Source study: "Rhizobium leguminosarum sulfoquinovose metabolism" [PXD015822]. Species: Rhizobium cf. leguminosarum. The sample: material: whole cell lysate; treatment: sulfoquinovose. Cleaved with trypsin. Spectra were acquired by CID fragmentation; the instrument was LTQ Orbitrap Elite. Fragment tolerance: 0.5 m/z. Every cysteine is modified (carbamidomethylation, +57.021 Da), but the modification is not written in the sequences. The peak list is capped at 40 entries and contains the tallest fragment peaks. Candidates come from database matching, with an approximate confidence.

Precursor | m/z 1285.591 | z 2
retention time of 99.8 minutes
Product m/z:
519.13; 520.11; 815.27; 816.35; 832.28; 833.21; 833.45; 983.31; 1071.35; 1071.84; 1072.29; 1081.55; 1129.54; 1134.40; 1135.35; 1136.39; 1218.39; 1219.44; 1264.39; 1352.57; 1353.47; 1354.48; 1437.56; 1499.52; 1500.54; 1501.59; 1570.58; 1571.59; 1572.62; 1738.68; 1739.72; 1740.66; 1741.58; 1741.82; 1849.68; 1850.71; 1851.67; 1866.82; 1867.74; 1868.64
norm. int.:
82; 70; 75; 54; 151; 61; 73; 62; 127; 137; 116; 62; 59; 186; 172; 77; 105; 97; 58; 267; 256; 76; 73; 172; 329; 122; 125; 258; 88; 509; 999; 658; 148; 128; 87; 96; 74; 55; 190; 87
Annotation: y4 (519.13) | b7-NH3 (815.27) | b7 (832.28) | b7 M+1 (833.21) | b9-NH3 (983.31) | b10 (1071.35) | y19++ (1071.84) | y10 (1134.40) | b11 (1218.39) | b11 M+1 (1219.44) | y11-NH3 (1264.39) | y12 (1352.57) | y12 M+1 (1353.47) | y13 (1499.52) | y14 (1570.58) | y16 (1738.68) | a16 (1739.72) | y17-NH3 (1849.68) | y17-NH3 M+1 (1850.71) | y17 (1866.82)
Proposed sequence: LAEDQFQPAAFAFSDENAVWADK - good
Modified residues: none | Calculated monoisotopic mass: 2569.1761 Da | Matched intensity: 56% | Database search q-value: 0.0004 | Observed mass: 2569.167 Da | Order not fixed by the main ion series: L1-D4, Q5-F6, P8-A9, A12-F13, S14-V19, W20-K23